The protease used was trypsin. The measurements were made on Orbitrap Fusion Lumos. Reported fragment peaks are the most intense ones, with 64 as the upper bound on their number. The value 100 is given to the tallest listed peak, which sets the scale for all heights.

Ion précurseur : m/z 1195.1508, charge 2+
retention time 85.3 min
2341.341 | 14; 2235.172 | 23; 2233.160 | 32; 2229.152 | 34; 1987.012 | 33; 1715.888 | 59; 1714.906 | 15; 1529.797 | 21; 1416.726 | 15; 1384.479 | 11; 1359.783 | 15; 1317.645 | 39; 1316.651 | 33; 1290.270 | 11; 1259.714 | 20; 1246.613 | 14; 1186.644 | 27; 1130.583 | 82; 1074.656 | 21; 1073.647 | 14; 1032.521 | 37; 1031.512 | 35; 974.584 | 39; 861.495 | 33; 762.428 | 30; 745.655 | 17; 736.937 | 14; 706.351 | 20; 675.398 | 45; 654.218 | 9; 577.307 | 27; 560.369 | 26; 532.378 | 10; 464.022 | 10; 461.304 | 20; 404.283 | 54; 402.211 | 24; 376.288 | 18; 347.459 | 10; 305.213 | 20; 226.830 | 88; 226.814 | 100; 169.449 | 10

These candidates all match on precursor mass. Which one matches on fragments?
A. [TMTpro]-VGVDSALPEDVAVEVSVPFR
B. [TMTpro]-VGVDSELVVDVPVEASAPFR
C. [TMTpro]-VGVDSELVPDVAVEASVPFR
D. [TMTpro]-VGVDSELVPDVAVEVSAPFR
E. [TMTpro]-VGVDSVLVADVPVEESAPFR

Answer: E
Matched b and y fragment ions: 6 for A, 7 for B, 6 for C, 7 for D and 15 for E.

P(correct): 0.99
Fragment matches: y5 at 577.31, y6 at 706.35, y9 at 1031.51, y10 at 1130.58, y12 at 1316.65, y16 at 1714.91, b1 at 404.28, b2 at 461.30, b3 at 560.37, b4 at 675.40, b5 at 762.43, b6 at 861.50, b7 at 974.58, b8 at 1073.65, b10 at 1259.71, y3-NH3 at 402.21, a1 at 376.29, a3 at 532.38, prec-NH3(2+) at 1186.64, cleaved tag at 305.21, y9 iso1 at 1032.52, y12 iso1 at 1317.65